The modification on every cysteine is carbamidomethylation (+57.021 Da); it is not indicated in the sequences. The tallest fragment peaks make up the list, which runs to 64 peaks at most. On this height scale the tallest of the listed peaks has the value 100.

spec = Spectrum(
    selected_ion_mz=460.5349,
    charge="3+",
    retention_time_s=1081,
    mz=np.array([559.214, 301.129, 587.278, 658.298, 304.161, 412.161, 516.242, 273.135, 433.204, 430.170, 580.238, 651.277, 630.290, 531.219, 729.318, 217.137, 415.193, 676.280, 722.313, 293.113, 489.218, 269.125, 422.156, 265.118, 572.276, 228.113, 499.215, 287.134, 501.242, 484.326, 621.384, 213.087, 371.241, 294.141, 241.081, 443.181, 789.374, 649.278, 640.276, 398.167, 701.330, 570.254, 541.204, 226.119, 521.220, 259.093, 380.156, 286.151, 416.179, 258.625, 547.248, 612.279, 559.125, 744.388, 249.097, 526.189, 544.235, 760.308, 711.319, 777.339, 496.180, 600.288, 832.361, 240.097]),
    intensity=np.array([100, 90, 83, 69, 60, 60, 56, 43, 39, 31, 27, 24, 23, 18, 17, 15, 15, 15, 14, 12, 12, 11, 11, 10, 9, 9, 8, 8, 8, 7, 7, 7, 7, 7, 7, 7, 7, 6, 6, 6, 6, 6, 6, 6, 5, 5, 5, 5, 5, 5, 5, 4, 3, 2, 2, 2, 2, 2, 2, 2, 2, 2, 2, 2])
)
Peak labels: {"304.161": "y2 +ER", "433.204": "y3 +E", "580.238": "y4 +M[Oxidation]", "651.277": "y5 +A", "722.313": "y6 +A", "301.129": "b2 +HY", "430.170": "b3 +E", "559.214": "b4 +E", "729.318": "b6 +VA", "286.151": "y2-H2O", "287.134": "y2-NH3", "415.193": "y3-H2O", "416.179": "y3-NH3", "516.242": "y4-CH4SO", "587.278": "y5-CH4SO", "412.161": "b3-H2O", "541.204": "b4-H2O", "640.276": "b5-H2O", "273.135": "a2", "531.219": "a4", "241.081": "internal EE-H2O", "259.093": "internal EE", "265.118": "internal YE-CO", "293.113": "internal YE", "422.156": "internal YEE", "521.220": "internal YEEV"}
Match: HYEEVAAM[Oxidation]EER
Assignment confidence: secure
Calculated monoisotopic mass: 1378.5823 Da; Error: +0.4 ppm; Source protein: Trichohyalin-plectin-homology domain-containing protein (LMXM_36_4910, E9ATS5); Species: Leishmania mexicana; Precursor neutral mass: 1378.583 Da; Residues the ladder does not order: H1-Y2, E10-R11

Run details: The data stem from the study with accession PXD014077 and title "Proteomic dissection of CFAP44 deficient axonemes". Source species: Leishmania mexicana MHOM/GT/2001/U1103. Conditions of this sample: strain: MHOM/GT/2001/U1103 Cas9 T7; material: flagellar skeletons (axonemes) of promastigotes; genotype: parental (Cas9 T7); extract: detergent- and salt-insoluble flagellar skeleton fraction. Proteins were subjected to digestion with trypsin. Mass spectrometer: Q Exactive. Fragmentation method: HCD.